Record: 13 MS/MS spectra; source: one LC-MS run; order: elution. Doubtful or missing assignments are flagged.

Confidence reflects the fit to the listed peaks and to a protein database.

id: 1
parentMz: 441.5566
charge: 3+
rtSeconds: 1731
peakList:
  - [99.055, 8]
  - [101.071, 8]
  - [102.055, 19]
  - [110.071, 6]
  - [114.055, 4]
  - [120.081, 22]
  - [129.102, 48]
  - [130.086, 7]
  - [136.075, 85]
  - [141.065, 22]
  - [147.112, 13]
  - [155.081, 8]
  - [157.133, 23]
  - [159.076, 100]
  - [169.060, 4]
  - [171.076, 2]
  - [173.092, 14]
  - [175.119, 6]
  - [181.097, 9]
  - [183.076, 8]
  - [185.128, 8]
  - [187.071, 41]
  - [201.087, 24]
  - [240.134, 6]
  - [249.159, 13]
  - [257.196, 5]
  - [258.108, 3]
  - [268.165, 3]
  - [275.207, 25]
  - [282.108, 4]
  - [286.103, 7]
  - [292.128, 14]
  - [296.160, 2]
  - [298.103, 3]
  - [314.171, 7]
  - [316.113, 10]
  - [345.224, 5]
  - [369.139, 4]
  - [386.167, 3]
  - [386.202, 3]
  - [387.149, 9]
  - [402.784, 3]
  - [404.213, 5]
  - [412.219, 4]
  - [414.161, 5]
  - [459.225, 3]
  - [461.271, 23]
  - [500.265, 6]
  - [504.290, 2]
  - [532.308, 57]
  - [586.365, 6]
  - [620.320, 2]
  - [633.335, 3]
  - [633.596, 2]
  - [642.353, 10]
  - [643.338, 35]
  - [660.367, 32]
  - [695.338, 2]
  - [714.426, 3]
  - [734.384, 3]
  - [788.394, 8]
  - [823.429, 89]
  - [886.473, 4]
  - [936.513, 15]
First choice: DAEALYQAGEKK (confidence 99%)
Molecular formula: C57H91N15O21; Order taken from the database: D1-A2, G9-E10
Assigned peaks: [(101.071, "imm Q"), (102.055, "imm E"), (129.102, "y1-H2O"), (130.086, "y1-NH3"), (136.075, "imm Y"), (147.112, "y1"), (157.133, "internal AL-CO"), (159.076, "a2"), (169.060, "b2-H2O"), (173.092, "internal AE-CO"), (183.076, "internal AE-H2O"), (185.128, "internal AL"), (187.071, "b2"), (201.087, "internal AE"), (257.196, "y2-H2O"), (258.108, "internal AGE"), (275.207, "y2"), (292.128, "internal YQ"), (296.160, "internal EAL-H2O"), (298.103, "b3-H2O"), (314.171, "internal EAL"), (316.113, "b3"), (369.139, "b4-H2O"), (386.167, "internal QAGE"), (386.202, "internal AGEK"), (387.149, "b4"), (412.219, "y7²⁺"), (461.271, "y4"), (532.308, "y5"), (642.353, "y6-H2O"), (643.338, "y6-NH3"), (660.367, "y6"), (823.429, "y7"), (936.513, "y8")]

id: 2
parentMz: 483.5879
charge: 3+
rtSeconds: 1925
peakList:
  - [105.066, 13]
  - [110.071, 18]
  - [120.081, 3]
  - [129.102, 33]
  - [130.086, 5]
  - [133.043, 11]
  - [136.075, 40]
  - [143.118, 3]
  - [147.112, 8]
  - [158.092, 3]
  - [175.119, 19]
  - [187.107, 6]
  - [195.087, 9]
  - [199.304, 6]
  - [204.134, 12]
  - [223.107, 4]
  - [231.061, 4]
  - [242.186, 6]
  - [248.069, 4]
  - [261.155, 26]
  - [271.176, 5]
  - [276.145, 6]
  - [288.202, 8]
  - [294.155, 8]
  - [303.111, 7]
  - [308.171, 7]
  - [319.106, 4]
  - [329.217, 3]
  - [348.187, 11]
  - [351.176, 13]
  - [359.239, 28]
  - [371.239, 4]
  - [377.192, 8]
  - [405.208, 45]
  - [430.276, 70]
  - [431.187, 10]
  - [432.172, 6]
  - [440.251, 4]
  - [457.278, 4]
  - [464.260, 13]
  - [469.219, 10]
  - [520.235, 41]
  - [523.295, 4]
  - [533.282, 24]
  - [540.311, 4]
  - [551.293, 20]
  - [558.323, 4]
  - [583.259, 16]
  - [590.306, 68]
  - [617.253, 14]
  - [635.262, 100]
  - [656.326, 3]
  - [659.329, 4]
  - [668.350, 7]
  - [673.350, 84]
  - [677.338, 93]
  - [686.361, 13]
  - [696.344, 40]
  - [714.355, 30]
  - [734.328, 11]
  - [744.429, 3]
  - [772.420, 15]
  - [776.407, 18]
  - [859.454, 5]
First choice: KLSQTDVSC[Carbamidomethyl]AALR (confidence 99%)
Molecular formula: C59H105N19O21S; Order taken from the database: K1-L2
Assigned peaks: [(133.043, "imm C(cam)"), (158.092, "y1-NH3"), (175.119, "y1"), (242.186, "b2"), (271.176, "y2-NH3"), (288.202, "y2"), (303.111, "internal C[Carbamidomethyl]AA"), (319.106, "internal SC[Carbamidomethyl]A"), (329.217, "b3"), (359.239, "y3"), (430.276, "y4"), (432.172, "internal SQTD"), (440.251, "b4-NH3"), (457.278, "b4"), (540.311, "b5-H2O"), (558.323, "b5"), (590.306, "y5"), (656.326, "b6-NH3"), (659.329, "y6-H2O"), (673.350, "b6"), (677.338, "y6"), (772.420, "b7"), (776.407, "y7"), (859.454, "b8")]
Apparently also in the isolation window: GVHGLSYVDDGSGGK (3+), giving y1 147.112, y2 204.134, y3 261.155, b3 294.155, y4 348.187, b4 351.176, y5 405.208, b5 464.260, y6 520.235, b6 551.293, y7 635.262, b7 714.355, y8 734.328

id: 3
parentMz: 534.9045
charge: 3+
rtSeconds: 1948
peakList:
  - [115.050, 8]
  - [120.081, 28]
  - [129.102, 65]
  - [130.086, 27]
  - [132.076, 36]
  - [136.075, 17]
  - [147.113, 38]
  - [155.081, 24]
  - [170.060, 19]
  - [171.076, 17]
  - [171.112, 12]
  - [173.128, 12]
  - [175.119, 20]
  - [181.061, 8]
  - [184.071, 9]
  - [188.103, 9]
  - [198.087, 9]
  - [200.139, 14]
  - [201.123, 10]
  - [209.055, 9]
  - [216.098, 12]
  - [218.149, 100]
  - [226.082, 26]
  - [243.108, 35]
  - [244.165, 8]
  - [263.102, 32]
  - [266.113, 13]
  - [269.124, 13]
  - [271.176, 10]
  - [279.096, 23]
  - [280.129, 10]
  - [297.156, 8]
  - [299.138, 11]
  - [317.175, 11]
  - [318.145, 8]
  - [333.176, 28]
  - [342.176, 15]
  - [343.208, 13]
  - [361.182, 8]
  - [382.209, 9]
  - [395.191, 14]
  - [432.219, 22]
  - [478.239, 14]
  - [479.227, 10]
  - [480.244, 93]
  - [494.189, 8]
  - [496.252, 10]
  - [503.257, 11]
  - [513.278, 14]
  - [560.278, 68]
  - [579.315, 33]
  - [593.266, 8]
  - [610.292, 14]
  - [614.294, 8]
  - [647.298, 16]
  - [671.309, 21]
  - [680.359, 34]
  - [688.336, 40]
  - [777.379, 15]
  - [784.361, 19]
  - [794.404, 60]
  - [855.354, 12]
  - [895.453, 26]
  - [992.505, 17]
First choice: LSEM[Oxidation]SPEEATAYMK (confidence 40%); or LSEMSPEEATAYM[Oxidation]K (confidence 20%)
Assigned peaks for the first candidate: [(129.102, "y1-H2O"), (130.086, "y1-NH3"), (136.075, "imm Y"), (147.113, "y1"), (173.128, "a2"), (201.123, "b2")]

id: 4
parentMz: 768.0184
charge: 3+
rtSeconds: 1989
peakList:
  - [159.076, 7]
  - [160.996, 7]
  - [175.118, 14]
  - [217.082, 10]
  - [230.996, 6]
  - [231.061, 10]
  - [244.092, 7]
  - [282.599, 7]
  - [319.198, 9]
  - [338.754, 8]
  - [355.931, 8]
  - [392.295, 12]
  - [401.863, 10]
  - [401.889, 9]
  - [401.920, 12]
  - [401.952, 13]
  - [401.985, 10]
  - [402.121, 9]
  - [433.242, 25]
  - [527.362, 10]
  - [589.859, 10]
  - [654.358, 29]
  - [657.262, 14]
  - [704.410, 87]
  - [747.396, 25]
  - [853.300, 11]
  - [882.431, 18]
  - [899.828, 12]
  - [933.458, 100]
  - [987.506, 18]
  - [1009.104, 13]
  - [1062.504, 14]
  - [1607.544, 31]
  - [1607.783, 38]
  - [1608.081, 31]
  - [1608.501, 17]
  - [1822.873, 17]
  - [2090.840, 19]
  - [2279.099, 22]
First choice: SETHSNIIDDQEGESNINTAK (confidence 90%)
Molecular formula: C92H148N28O41; Order taken from the database: S1-E2, T3-I8, D9-Q11, G13-E14, S15-I17, T19-K21
Assigned peaks: [(217.082, "b2"), (319.198, "y3"), (433.242, "y4"), (747.396, "y7"), (882.431, "b8"), (933.458, "y9"), (1062.504, "y10")]

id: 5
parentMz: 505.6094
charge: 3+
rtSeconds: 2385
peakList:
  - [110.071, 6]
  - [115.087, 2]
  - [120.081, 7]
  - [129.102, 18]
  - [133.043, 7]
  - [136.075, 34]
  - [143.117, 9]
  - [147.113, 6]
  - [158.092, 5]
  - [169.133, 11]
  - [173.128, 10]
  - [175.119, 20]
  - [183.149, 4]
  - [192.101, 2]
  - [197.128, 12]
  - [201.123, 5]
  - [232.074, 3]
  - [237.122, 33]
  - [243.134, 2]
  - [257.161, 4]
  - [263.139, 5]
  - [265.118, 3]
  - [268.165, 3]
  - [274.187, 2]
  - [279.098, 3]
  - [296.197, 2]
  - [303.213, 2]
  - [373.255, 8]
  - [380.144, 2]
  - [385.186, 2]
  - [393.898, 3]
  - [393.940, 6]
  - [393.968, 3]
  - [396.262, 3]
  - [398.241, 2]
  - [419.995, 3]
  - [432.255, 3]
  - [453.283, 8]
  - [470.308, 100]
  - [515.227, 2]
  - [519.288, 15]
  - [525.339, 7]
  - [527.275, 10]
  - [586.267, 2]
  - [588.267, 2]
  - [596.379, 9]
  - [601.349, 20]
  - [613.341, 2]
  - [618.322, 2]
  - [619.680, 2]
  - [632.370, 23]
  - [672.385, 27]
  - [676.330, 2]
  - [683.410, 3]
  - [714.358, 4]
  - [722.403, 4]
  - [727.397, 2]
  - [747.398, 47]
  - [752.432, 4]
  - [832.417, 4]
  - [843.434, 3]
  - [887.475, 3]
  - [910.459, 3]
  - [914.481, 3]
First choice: SLKPVASC[Carbamidomethyl]AMPVVR (confidence 99%)
Molecular formula: C65H115N19O18S2; Order taken from the database: S1-L2, K3-V5
Assigned peaks: [(133.043, "imm C(cam)"), (158.092, "y1-NH3"), (169.133, "internal PV-CO"), (173.128, "a2"), (175.119, "y1"), (197.128, "internal PV"), (201.123, "b2"), (232.074, "internal C[Carbamidomethyl]A"), (257.161, "y2-NH3"), (268.165, "internal PVA"), (274.187, "y2"), (296.197, "internal PVV"), (373.255, "y3"), (396.262, "internal KPVA"), (453.283, "y4-NH3"), (470.308, "y4"), (515.227, "internal PVASC[Carbamidomethyl]"), (525.339, "b5"), (586.267, "internal PVASC[Carbamidomethyl]A"), (596.379, "b6"), (601.349, "y5"), (672.385, "y6"), (683.410, "b7"), (832.417, "y7"), (843.434, "b8"), (914.481, "b9")]
Apparently also in the isolation window: TYDLSGSIR (2+), giving b2 265.118, b3 380.144, y4 432.255, y5 519.288, y6 632.370, y7 747.398, y8 910.459

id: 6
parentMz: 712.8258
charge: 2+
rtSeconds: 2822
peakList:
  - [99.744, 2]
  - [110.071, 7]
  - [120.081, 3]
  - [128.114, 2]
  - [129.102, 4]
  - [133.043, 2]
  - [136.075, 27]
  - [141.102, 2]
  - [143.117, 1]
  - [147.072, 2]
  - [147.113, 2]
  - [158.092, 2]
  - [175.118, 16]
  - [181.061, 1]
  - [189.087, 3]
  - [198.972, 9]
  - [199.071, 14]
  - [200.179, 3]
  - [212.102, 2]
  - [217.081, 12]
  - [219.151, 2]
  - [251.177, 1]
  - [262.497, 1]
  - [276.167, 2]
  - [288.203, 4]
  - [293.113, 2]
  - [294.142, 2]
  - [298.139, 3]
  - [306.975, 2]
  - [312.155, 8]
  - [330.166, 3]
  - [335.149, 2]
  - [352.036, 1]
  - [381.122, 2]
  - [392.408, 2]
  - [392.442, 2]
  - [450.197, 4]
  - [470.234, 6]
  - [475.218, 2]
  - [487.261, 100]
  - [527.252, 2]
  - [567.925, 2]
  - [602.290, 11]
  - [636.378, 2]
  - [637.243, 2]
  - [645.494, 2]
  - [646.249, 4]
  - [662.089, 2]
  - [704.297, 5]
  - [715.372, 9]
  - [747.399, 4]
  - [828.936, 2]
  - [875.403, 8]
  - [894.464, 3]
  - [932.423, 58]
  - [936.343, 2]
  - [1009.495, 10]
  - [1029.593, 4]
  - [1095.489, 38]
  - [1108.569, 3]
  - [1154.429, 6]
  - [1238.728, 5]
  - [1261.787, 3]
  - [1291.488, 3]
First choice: ESLYGC[Carbamidomethyl]LDPNTR (confidence 99%)
Molecular formula: C59H93N17O22S; Order taken from the database: E1-S2, P9-N10
Assigned peaks: [(133.043, "imm C(cam)"), (136.075, "imm Y"), (158.092, "y1-NH3"), (175.118, "y1"), (189.087, "a2"), (199.071, "b2-H2O"), (212.102, "internal PN"), (217.081, "b2"), (276.167, "y2"), (312.155, "b3-H2O"), (330.166, "b3"), (381.122, "internal YGC[Carbamidomethyl]"), (470.234, "y4-NH3"), (475.218, "b4-H2O"), (487.261, "y4"), (602.290, "y5"), (715.372, "y6"), (875.403, "y7"), (932.423, "y8"), (1095.489, "y9")]

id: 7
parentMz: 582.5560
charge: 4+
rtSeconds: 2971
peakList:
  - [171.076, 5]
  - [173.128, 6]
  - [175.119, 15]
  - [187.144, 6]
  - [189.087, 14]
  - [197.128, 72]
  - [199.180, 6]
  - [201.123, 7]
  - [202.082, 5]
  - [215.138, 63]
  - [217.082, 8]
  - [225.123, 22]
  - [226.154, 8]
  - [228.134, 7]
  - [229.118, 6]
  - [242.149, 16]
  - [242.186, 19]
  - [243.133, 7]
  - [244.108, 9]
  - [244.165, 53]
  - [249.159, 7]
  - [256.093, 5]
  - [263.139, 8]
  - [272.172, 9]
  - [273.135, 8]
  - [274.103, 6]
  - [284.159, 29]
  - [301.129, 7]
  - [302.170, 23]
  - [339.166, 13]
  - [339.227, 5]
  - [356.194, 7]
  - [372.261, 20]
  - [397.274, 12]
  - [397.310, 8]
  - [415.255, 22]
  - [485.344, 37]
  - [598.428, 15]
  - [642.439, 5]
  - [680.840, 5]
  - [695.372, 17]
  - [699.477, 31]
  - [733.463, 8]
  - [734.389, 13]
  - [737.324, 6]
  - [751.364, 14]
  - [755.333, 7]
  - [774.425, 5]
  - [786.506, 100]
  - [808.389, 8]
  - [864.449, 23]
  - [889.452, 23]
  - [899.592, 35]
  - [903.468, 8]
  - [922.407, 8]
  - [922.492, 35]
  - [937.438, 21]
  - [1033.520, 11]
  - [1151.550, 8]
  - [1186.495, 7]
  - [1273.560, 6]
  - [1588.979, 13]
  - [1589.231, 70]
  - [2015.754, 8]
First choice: EINSSDHTISEGSAISTILKPK (confidence 90%)
Molecular formula: C99H167N27O37; Order taken from the database: E1-I2, N3-A14, P21-K22
Assigned peaks: [(215.138, "a2"), (225.123, "b2-H2O"), (226.154, "y2-H2O"), (243.133, "b2"), (244.165, "y2"), (256.093, "internal SEG-H2O"), (274.103, "internal SEG"), (284.159, "internal TIS-H2O"), (302.170, "internal TIS"), (339.166, "b3-H2O"), (372.261, "y3"), (415.255, "internal ISTI"), (485.344, "y4"), (598.428, "y5"), (699.477, "y6"), (786.506, "y7"), (899.592, "y8"), (1033.520, "b20-H2O²⁺")]

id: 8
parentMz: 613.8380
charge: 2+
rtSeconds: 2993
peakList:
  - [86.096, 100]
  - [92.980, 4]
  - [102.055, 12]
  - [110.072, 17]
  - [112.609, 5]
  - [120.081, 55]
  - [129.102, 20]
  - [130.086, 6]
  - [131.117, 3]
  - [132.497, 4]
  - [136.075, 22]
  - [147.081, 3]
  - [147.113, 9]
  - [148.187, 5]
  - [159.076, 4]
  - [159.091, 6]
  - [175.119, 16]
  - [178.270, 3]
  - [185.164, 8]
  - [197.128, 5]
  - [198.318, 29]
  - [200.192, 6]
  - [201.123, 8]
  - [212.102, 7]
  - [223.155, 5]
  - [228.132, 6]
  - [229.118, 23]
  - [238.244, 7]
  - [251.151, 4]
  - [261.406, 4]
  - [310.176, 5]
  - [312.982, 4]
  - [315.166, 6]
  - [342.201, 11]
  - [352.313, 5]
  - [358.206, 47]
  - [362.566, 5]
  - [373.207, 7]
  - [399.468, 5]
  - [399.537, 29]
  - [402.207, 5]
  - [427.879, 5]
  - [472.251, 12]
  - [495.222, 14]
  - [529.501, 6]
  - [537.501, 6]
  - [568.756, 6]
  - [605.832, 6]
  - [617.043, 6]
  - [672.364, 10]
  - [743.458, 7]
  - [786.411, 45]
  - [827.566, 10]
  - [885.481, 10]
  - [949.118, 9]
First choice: LDLVNSINPGGK (confidence 99%)
Molecular formula: C53H91N15O18; Order taken from the database: L1-D2, S6-I7, P9-G11
Assigned peaks: [(86.096, "imm L/I"), (129.102, "y1-H2O"), (130.086, "y1-NH3"), (147.113, "y1"), (201.123, "a2"), (212.102, "internal NP"), (228.132, "internal IN"), (229.118, "b2"), (315.166, "internal NSI"), (342.201, "b3"), (358.206, "y4"), (472.251, "y5"), (672.364, "y7"), (786.411, "y8"), (885.481, "y9")]

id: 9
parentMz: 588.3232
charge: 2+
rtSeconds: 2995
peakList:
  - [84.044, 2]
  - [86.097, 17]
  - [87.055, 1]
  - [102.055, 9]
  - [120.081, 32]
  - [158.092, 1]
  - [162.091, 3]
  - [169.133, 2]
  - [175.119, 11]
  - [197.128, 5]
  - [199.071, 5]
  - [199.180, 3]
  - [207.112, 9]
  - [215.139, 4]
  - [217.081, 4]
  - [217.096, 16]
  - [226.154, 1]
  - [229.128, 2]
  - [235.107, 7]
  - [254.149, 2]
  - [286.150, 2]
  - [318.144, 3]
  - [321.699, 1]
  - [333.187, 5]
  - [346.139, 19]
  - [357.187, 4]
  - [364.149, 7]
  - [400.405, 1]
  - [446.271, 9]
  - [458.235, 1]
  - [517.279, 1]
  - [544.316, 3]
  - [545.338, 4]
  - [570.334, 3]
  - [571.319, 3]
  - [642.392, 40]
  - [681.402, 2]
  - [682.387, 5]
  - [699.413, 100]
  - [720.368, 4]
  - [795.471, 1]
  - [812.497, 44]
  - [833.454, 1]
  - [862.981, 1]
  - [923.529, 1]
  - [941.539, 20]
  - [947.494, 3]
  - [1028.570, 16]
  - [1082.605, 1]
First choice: FSEIGPVLSAR (confidence 99%)
Molecular formula: C53H86N14O16; Order taken from the database: S9-A10
Assigned peaks: [(84.044, "imm E-H2O"), (86.097, "imm L/I"), (102.055, "imm E"), (120.081, "imm F"), (158.092, "y1-NH3"), (169.133, "internal PV-CO"), (175.119, "y1"), (197.128, "internal PV"), (199.071, "internal SE-H2O"), (207.112, "a2"), (217.081, "internal SE"), (217.096, "b2-H2O"), (229.128, "y2-NH3"), (235.107, "b2"), (254.149, "internal GPV"), (321.699, "y6²⁺"), (333.187, "y3"), (346.139, "b3-H2O"), (364.149, "b3"), (446.271, "y4"), (545.338, "y5"), (642.392, "y6"), (681.402, "y7-H2O"), (682.387, "y7-NH3"), (699.413, "y7"), (795.471, "y8-NH3"), (812.497, "y8"), (923.529, "y9-H2O"), (941.539, "y9"), (1028.570, "y10")]

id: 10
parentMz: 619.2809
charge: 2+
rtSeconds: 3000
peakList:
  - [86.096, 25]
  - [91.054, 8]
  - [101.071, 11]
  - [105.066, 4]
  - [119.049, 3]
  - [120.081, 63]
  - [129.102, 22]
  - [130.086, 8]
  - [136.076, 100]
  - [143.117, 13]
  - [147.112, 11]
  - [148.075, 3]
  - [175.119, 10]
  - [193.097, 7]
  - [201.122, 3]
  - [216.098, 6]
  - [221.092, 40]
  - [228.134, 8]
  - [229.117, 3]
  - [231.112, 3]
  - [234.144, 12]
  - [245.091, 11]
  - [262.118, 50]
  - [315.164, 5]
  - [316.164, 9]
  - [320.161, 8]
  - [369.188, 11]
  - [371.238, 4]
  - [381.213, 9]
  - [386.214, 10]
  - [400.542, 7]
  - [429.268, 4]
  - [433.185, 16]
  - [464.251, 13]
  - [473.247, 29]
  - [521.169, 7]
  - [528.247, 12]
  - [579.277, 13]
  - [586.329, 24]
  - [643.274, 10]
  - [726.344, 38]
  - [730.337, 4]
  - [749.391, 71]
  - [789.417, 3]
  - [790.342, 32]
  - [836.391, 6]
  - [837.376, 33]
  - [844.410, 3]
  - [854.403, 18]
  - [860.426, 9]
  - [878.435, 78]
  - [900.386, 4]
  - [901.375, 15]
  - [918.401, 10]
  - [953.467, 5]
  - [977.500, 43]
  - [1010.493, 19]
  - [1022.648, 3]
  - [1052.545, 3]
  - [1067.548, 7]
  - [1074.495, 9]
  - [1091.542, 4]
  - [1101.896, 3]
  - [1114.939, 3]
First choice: YGVQFDM[Oxidation]FSK (confidence 99%)
Molecular formula: C57H80N12O17S; Order taken from the database: none
Assigned peaks: [(101.071, "imm Q"), (120.081, "imm F"), (129.102, "y1-H2O"), (130.086, "y1-NH3"), (136.076, "imm Y"), (147.112, "y1"), (193.097, "a2"), (221.092, "b2"), (234.144, "y2"), (320.161, "b3"), (381.213, "y3"), (464.251, "y4-CH4SO"), (528.247, "y4"), (579.277, "y5-CH4SO"), (643.274, "y5"), (726.344, "y6-CH4SO"), (790.342, "y6"), (854.403, "y7-CH4SO"), (900.386, "y7-H2O"), (901.375, "y7-NH3"), (918.401, "y7"), (953.467, "y8-CH4SO"), (1010.493, "y9-CH4SO"), (1074.495, "y9")]
Apparently also in the isolation window: FNVEYLSPNR (2+), giving y1 175.119, b2 262.118, y3 386.214, y4 473.247, y5 586.329, y6 749.391, y7 878.435, y8 977.500, y9 1091.542

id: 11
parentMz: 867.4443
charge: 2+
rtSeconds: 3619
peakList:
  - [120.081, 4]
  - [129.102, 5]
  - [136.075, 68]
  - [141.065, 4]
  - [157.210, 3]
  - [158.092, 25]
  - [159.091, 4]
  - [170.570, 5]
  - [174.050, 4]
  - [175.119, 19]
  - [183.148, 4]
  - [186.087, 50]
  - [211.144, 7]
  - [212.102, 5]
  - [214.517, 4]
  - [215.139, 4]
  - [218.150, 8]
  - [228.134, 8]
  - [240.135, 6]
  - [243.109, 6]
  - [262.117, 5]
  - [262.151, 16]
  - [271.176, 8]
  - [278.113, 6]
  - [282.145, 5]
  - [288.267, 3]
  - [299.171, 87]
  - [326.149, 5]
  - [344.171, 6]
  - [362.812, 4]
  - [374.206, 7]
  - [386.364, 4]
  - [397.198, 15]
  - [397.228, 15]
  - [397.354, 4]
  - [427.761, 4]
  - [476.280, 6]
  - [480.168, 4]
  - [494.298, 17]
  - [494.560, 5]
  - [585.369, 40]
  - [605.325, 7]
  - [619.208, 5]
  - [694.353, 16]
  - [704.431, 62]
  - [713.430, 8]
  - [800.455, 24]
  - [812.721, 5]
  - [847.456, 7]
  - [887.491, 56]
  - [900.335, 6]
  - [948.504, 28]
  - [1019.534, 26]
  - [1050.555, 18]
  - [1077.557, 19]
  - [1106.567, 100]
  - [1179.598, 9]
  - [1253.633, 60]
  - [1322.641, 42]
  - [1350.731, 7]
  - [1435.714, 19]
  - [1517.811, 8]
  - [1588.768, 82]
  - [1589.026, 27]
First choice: NAIIGGMSGNDPLYIAK (confidence 90%)
Molecular formula: C76H124N20O24S; Order taken from the database: N1-A2, G5-M7, S8-D11, P12-L13, Y14-I15, A16-K17
Assigned peaks: [(129.102, "y1-H2O"), (136.075, "imm Y"), (158.092, "a2"), (186.087, "b2"), (218.150, "y2"), (228.134, "internal IGG"), (271.176, "a3"), (282.145, "b3-NH3"), (299.171, "b3"), (374.206, "internal PLY"), (494.298, "y4"), (704.431, "y6"), (1077.557, "y10"), (1322.641, "y13"), (1435.714, "y14")]
Apparently also in the isolation window: SDYNFSATEIETLSR (2+), giving y1 175.119, y2 262.151, y4 476.280, b4 480.168, y5 605.325, y7 847.456, y8 948.504, y9 1019.534, y10 1106.567, y11 1253.633

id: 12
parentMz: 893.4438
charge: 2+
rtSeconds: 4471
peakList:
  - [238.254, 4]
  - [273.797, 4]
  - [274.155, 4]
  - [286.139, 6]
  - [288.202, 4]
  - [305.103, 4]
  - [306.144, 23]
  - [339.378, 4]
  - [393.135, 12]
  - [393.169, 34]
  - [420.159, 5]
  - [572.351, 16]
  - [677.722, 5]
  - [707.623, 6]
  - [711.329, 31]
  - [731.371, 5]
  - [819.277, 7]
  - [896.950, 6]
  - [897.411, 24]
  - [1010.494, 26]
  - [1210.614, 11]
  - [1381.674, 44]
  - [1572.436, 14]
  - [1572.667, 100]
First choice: TGFVGNSLLWSFQSDK (confidence 90%)
Molecular formula: C82H120N20O25; Order taken from the database: T1-F3, G5-N6, S7-L8, S11-K16
Assigned peaks: [(306.144, "b3"), (711.329, "y6"), (897.411, "y7"), (1010.494, "y8"), (1210.614, "y10"), (1381.674, "y12")]

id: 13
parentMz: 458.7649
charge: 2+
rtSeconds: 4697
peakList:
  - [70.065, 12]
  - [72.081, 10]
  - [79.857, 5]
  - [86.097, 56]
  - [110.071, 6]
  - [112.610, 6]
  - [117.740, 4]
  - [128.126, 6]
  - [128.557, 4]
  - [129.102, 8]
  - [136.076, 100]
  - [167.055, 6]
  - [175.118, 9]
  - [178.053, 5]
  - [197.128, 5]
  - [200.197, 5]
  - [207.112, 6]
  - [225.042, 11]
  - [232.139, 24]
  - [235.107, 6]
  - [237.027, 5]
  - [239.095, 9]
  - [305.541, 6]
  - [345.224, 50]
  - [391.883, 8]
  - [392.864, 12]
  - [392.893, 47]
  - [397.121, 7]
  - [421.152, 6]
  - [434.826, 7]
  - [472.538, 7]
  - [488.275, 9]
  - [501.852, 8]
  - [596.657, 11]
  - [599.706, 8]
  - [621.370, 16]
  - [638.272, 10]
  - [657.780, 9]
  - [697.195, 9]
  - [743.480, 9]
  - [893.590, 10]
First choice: [Gln->pyro-Glu]-QLAYLLGR (confidence 95%)
Molecular formula: C43H69N11O11; Order taken from the database: Q1-A3, Y4-L5
Assigned peaks: [(86.097, "imm L/I"), (136.076, "imm Y"), (175.118, "y1"), (197.128, "a2"), (207.112, "b2-H2O"), (232.139, "y2"), (235.107, "internal AY"), (345.224, "y3"), (621.370, "y5")]

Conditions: Sample organism: Schistosoma mansoni. Sample conditions: material: esophageal fragment of adult worm; time: adult, 45 days after mouse infection. Digest: trypsin. Measurements were performed with Q Exactive HF as the instrument.